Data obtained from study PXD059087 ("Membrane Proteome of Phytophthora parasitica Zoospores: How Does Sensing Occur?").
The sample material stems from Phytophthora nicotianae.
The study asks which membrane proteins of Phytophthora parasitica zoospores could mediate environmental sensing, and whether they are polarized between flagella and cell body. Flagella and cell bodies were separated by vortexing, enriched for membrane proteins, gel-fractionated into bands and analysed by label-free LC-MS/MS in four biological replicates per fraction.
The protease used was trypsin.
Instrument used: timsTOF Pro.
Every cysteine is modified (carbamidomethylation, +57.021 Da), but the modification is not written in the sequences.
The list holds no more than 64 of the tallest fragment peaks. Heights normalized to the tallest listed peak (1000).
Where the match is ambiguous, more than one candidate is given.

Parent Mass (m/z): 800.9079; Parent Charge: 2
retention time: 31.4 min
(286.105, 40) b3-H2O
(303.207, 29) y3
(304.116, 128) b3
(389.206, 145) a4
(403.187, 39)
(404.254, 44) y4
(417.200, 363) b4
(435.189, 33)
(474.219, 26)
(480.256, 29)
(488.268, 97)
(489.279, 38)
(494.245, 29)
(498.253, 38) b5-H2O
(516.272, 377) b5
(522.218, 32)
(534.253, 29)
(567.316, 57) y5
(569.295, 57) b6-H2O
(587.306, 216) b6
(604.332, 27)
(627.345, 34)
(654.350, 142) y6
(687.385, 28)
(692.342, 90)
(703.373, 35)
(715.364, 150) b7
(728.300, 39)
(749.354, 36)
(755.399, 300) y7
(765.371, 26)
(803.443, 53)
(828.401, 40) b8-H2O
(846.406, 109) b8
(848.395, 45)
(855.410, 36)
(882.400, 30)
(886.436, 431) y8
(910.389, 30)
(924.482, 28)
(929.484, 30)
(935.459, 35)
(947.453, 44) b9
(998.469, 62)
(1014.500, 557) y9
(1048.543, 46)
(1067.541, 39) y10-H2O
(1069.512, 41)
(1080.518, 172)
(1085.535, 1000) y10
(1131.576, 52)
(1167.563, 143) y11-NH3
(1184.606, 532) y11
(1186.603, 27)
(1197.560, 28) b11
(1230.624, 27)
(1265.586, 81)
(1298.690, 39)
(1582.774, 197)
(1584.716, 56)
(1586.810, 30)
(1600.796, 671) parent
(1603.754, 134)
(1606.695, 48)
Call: STDIVAQMTSYTVGK [99%]
Chemical formula: C68H113N17O25S
Calculated monoisotopic mass: 1599.7814 Da
Share of listed intensity explained: 74%
Bond coverage: 10 of 14
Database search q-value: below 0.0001
Order taken from the database: S1-D3, V13-K15
Further peaks fit a co-eluting peptide: FSEASPQYPDFWK, charge 2, m/z 801.37; its peaks: b4 435.189, y5 692.342, y6 855.410, y8 1080.518